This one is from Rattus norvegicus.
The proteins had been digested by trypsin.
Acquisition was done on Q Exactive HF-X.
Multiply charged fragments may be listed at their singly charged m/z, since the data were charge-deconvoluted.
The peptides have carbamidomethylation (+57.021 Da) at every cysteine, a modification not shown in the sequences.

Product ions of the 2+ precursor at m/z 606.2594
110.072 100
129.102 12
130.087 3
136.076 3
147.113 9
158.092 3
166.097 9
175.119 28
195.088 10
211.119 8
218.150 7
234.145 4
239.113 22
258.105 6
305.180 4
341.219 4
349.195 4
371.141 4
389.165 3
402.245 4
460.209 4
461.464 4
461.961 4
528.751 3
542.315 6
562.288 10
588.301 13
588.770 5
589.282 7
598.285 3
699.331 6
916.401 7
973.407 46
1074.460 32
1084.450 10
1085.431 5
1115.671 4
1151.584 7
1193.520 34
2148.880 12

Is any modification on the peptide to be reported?
No, none.

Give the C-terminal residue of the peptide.
It is arginine (R).

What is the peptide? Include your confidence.
  HTGGCHCGAVR | 0.99

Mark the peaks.
110.072 Imm-H | 158.092 y1-NH3 | 175.119 y1 | 211.119 a2 | 239.113 b2 | 402.245 y4 | 699.331 y6 | 916.401 y8 | 973.407 y9 | 1074.460 y10